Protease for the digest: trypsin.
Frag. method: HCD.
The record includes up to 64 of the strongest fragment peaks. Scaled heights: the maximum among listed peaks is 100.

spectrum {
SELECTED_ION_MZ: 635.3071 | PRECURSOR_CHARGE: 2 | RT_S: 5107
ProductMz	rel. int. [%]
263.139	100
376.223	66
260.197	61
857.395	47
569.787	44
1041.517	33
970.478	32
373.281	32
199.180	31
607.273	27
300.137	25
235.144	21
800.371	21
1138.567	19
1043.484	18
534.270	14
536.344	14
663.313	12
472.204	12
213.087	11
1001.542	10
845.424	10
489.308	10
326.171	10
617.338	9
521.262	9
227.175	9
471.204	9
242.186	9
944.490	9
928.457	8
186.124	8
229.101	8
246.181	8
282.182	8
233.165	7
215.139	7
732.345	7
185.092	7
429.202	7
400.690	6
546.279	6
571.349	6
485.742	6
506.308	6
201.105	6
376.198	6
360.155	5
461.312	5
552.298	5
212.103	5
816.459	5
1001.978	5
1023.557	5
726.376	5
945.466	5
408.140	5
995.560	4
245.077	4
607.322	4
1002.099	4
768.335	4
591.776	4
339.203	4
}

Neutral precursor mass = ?
First m/z − 1.00728, then × 2: 1268.600 Da.

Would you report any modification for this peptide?
No modification to report.

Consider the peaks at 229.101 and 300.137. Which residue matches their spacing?
The gap comes to 71.036. The residue that fits is alanine (A), residue mass 71.037.

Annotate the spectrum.
y4 534.270; y5 +E 663.313; y6 +H 800.371; y6^2 400.690; y7 +G 857.395; y7^2 429.202; y8 +L 970.478; y8^2 485.742; y9 +A 1041.517; y9^2 521.262; y10 +P 1138.567; y10^2 569.787; b2 +MP 229.101; b3 +A 300.137; a2 201.105; PAL internal 282.182; PALG internal 339.203

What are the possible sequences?
MPALGHEVMER
Certainty: confident, 99%

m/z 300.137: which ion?
At m/z 300.137 the ion is b3, which denotes the first 3 residues (MPA), charge 1+.